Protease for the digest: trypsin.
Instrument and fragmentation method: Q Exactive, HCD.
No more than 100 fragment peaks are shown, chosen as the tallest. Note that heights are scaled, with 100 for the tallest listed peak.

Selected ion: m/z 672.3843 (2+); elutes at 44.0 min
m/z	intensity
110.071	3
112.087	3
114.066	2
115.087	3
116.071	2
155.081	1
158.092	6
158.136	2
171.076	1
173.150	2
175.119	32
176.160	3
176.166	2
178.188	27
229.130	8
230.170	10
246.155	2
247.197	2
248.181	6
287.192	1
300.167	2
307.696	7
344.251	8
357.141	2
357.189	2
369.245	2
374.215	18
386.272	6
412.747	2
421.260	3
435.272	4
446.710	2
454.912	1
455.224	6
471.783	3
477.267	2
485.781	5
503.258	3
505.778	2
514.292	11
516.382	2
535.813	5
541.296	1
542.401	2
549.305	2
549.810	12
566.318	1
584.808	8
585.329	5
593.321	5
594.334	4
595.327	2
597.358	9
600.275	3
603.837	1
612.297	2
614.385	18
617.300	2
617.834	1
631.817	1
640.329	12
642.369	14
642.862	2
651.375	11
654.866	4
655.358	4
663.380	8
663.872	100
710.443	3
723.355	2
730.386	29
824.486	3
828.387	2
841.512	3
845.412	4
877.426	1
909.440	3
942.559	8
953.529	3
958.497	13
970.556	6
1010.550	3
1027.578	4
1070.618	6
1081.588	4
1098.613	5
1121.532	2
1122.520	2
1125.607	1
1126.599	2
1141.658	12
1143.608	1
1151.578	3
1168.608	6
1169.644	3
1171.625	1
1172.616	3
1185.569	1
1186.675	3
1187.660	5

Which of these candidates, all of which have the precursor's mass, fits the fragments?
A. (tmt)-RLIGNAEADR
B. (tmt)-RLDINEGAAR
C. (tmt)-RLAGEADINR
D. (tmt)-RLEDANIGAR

B, namely (tmt)-RLDINEGAAR.

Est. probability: 0.99
Identified fragments: Imm-R-NH3 = 112.087 | y1-NH3 = 158.092 | y1 = 175.119 | y2-NH3 = 229.130 | tag ion = 230.170 | y2 = 246.155 | y3-NH3 = 300.167 | y4-NH3 = 357.189 | y4 = 374.215 | b1 = 386.272 | b5-NH3 2+ = 412.747 | b5 2+ = 421.260 | b6-NH3 2+ = 477.267 | b6 2+ = 485.781 | y5 = 503.258 | b7-NH3 2+ = 505.778 | b7 2+ = 514.292 | b8-NH3 2+ = 541.296 | b8 2+ = 549.810 | b9 2+ = 585.329 | b3-NH3 = 597.358 | y6-NH3 = 600.275 | b3 = 614.385 | y6 = 617.300 | parent-H2O 2+ = 663.380 | parent-NH3 2+ = 663.872 | b4-NH3 = 710.443 | y7 = 730.386 | b5-NH3 = 824.486 | y8-NH3 = 828.387 | b5 = 841.512 | y8 = 845.412 | a6 = 942.559 | b6-NH3 = 953.529 | y9 = 958.497 | b6 = 970.556 | b7-NH3 = 1010.550 | b7 = 1027.578 | a8 = 1070.618 | b8-NH3 = 1081.588 | b8 = 1098.613 | a9 = 1141.658 | b9 = 1169.644